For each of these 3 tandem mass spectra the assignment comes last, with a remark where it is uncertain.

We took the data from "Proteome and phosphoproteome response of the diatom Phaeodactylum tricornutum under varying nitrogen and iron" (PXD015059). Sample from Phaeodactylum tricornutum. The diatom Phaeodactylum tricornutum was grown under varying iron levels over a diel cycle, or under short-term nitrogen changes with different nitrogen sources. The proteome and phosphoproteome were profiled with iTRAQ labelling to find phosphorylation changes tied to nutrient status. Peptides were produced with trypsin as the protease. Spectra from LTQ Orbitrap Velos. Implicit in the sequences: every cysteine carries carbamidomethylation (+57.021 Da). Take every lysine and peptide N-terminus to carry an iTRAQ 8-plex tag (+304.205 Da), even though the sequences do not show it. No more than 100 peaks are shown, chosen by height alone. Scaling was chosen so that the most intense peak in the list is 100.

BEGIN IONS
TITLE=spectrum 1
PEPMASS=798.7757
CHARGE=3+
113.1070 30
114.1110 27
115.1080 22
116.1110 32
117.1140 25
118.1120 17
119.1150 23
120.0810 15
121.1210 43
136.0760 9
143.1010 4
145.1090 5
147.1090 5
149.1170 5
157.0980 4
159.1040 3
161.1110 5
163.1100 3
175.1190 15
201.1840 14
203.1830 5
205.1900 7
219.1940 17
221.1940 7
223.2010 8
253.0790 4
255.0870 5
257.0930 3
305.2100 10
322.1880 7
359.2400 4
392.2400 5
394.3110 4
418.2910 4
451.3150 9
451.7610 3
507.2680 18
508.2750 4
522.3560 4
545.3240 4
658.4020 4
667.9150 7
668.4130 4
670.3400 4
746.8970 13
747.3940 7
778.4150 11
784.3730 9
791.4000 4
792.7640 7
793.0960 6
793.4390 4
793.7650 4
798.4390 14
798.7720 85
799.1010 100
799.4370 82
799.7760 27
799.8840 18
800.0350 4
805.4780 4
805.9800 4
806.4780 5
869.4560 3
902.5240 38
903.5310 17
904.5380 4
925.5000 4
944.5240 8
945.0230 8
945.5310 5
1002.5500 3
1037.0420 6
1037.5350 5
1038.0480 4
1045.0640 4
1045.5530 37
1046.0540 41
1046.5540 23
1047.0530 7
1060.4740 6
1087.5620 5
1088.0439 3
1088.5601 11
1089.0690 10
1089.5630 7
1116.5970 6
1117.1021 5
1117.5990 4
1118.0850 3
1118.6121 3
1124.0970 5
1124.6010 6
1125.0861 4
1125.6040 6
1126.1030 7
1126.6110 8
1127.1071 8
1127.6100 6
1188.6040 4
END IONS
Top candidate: SDTPVDEKGANVVDALR
P(correct): 0.40
Alternative assignments: something else 0.60
Identified fragments:
m/z 113.1070: reporter
m/z 114.1110: reporter
m/z 115.1080: reporter
m/z 116.1110: reporter
m/z 117.1140: reporter
m/z 118.1120: reporter
m/z 119.1150: reporter
m/z 121.1210: reporter
m/z 175.1190: y1
m/z 305.2100: whole tag
m/z 359.2400: y3
m/z 392.2400: b1
m/z 507.2680: b2
m/z 508.2750: b2 13C
m/z 792.7640: prec-H2O^3
m/z 793.0960: prec-H2O^3 13C
m/z 798.7720: prec^3
m/z 799.1010: prec^3 13C
m/z 799.4370: prec^3 13C2
m/z 799.7760: prec^3 13C3
m/z 944.5240: y15^2
m/z 945.0230: y15^2 13C
m/z 945.5310: y15^2 13C2
m/z 1045.5530: b15-NH3^2
m/z 1046.0540: b15-NH3^2 13C
m/z 1046.5540: b15-NH3^2 13C2
m/z 1047.0530: b15-NH3^2 13C3

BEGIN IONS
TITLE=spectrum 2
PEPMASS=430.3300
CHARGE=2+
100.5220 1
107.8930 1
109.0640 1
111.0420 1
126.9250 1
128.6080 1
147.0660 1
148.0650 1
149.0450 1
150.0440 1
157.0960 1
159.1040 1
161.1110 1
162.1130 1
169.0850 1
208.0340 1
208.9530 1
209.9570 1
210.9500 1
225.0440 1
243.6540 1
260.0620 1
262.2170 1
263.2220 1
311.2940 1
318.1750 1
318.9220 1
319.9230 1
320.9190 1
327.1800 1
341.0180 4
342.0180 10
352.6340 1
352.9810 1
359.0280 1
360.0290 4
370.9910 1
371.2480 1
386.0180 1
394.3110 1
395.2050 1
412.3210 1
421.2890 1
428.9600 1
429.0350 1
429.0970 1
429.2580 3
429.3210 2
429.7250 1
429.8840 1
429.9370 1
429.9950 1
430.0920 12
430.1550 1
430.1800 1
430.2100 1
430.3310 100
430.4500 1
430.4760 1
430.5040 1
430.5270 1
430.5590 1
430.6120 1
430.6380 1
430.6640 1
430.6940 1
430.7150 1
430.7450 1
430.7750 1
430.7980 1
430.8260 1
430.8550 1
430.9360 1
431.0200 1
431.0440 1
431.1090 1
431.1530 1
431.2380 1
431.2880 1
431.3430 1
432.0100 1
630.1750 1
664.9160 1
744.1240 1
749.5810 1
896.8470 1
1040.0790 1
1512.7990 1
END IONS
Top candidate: none found

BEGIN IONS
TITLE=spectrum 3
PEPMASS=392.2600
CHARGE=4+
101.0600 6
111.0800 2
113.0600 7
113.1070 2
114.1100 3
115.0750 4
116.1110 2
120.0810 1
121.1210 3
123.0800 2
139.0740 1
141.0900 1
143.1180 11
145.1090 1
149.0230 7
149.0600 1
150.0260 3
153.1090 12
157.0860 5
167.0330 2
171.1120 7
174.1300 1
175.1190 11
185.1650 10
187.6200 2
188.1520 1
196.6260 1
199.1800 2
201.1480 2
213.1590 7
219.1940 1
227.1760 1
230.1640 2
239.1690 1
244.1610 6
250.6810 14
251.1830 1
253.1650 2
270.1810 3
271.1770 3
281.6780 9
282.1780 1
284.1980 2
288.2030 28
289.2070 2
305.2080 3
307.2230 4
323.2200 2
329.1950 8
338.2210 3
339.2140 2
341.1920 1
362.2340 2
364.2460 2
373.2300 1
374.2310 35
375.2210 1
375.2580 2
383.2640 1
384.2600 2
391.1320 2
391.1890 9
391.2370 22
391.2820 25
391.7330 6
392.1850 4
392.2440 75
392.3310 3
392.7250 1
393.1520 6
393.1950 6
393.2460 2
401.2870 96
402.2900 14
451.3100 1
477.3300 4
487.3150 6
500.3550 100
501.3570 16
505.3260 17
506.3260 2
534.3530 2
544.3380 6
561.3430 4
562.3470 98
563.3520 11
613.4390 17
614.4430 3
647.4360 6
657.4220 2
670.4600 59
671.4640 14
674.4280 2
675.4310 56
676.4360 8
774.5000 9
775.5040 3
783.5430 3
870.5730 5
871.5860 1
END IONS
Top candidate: SEKLVLLR
P(correct): 0.90
Theoretical neutral mass: 1565.0126 Da | Species: Phaeodactylum tricornutum
Identified fragments:
m/z 113.1070: reporter
m/z 114.1100: reporter
m/z 116.1110: reporter
m/z 121.1210: reporter
m/z 175.1190: y1
m/z 201.1480: y3^2
m/z 250.6810: y4^2
m/z 251.1830: y4^2 13C
m/z 271.1770: y2-NH3
m/z 288.2030: y2
m/z 289.2070: y2 13C
m/z 307.2230: y5^2
m/z 364.2460: a1
m/z 384.2600: y3-NH3
m/z 401.2870: y3
m/z 402.2900: y3 13C
m/z 500.3550: y4
m/z 501.3570: y4 13C
m/z 613.4390: y5
m/z 614.4430: y5 13C
m/z 657.4220: int EKL-H2O
m/z 675.4310: int EKL
m/z 676.4360: int EKL 13C
m/z 774.5000: int EKLV
m/z 775.5040: int EKLV 13C